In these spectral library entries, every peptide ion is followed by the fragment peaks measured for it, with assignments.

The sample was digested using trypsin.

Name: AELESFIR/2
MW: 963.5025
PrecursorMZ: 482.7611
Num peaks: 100
120.081 35 immonium F
127.087 13
128.070 2
129.102 4
130.065 2
131.081 2
136.076 28
138.054 2
143.118 8
144.113 3
155.081 9
157.134 2
158.092 2 y1-NH3
166.086 14
169.097 1
171.076 1
171.112 3
173.092 24 a2
173.128 2
175.087 2
175.119 19 y1
183.149 1
193.097 8
197.128 4
198.086 1
198.124 6
201.087 20 b2
201.123 1
203.118 1
215.138 7
216.098 2
221.128 1
225.123 1
226.118 4
233.057 2
235.106 2
243.131 4
249.123 4
251.067 7
254.149 1
267.135 4
271.175 4 y2-NH3
277.118 1
279.133 2
283.142 1
288.202 3 y2
306.159 3
314.172 1 b3
318.144 2
318.677 1
325.187 1
330.166 1 LES internal
333.185 1
346.139 1 ESF-H2O internal
363.165 4
364.148 3 ESF internal
370.207 1
371.239 1
380.193 1
396.226 1
397.219 3
413.250 1
414.244 2
418.245 2 y3-NH3
435.272 3 y3
437.214 1
439.230 2
454.239 3
463.208 70
464.212 100
466.252 5
469.222 2
471.263 2
505.276 2 y4-NH3
506.289 1
506.793 3
507.790 1
517.315 2
522.303 22 y4
524.319 2
529.794 2
533.271 1
550.297 2
553.284 1
567.323 2
611.326 4
616.289 2
628.378 2
632.331 1
633.333 4 y5-H2O
638.360 1
646.346 2
651.345 18 y5
655.387 1
664.343 1
747.407 1 y6-NH3
764.428 23 y6
793.422 3
875.462 2 y7-H2O
893.471 1 y7
Reliability: fairly high, 90%

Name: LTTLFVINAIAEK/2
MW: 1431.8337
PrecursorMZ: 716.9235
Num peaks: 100
120.081 35 immonium F
125.107 4
127.087 6
129.102 13 y1-H2O
130.065 8
130.086 10 y1-NH3
133.061 7
136.076 16
142.123 15
143.118 7
146.060 3
147.113 15 y1
152.107 9
157.134 6 AI-CO internal
159.092 6
169.133 18
171.113 7
175.086 4
175.119 8
185.092 15 TT-H2O internal
185.129 7 AI internal
185.164 11 VI-CO internal
186.088 9 NA internal
187.071 4
187.144 74 a2
197.129 48 b2-H2O
199.181 5
201.087 4 AE internal
201.123 5
203.103 5 TT internal
212.104 4
213.160 7 VI internal
215.139 45 b2
219.149 11 FV-CO internal
221.093 5
227.175 4
228.134 8 IN internal
233.129 4
233.165 9 LF-CO internal
240.135 3
242.151 8
247.144 14 FV internal
251.069 5
252.171 11
253.154 3
254.149 10
258.145 9 y2-H2O
261.160 15 LF internal
270.181 8
276.155 10 y2
279.134 34
280.165 42
298.176 100 b3-H2O
299.173 41 INA internal
316.187 13 b3
327.167 4
327.203 10 VIN internal
344.196 12 TLF-H2O internal
347.193 39 y3
360.228 6 LFV internal
362.207 16 TLF internal
365.255 7
367.235 6
370.209 7 NAIA internal
383.267 4
384.262 4
393.251 4
398.240 24 VINA internal
401.278 6
411.261 9 b4-H2O
412.259 4
427.231 4
429.265 4
432.224 7
460.276 19 y4
463.257 4 TTLF internal
474.270 4 FVIN internal
499.251 5
511.326 6
526.300 3
528.281 5
531.313 15 y5
544.319 5
545.307 20
628.336 5
630.400 5
641.377 4
645.357 32 y6
658.391 6
707.399 4
712.407 5
741.424 5
758.438 43 y7
777.387 4
857.507 50 y8
966.430 6
1004.576 51 y9
1079.509 3
1117.664 9 y10
1218.704 6 y11
Reliability: high, 99%

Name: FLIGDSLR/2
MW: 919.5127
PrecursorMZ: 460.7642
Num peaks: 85
120.081 100 immonium F
127.086 2
129.102 3
130.065 1
136.076 12
143.118 2 IG-CO internal
146.060 2
151.112 1
154.086 2
156.112 1
158.092 6 y1-NH3
159.092 4
169.098 1
169.134 2
171.112 3 IG internal
173.128 4 SL-CO internal
175.087 2
175.119 26 y1
177.032 1
182.081 1
183.149 3
185.164 1
188.070 3
191.142 1
192.147 1
193.159 2
197.129 2
199.181 6 LI-CO internal
201.123 4 SL internal
203.066 1 DS internal
205.099 1
210.149 2
211.076 4
223.107 14
227.174 1 LI internal
233.056 4
233.092 1
233.165 61 a2
250.118 4
251.068 21
251.102 4
260.088 3 GDS internal
261.159 18 b2
271.176 5 y2-NH3
272.136 1
272.173 2
276.099 1
279.163 1
286.139 1 IGD internal
288.203 3 y2
302.044 1
327.167 1
330.691 1
344.170 1
355.161 3
357.224 1 y3-H2O
358.208 3 y3-NH3
359.027 2
361.198 1
373.172 3 IGDS internal
375.235 30 y3
409.226 2
419.243 3
458.257 1
468.251 2
472.288 2
473.235 1 y4-NH3
474.286 2
486.260 2
490.261 5 y4
530.261 2 y5-NH3
547.283 44 y5
557.320 10
587.367 2
599.354 1
642.355 2 y6-H2O
643.342 2 y6-NH3
644.392 5
660.366 64 y6
670.400 3
673.413 1
693.355 1
712.436 1
773.448 9 y7
817.432 1
Reliability: high, 99%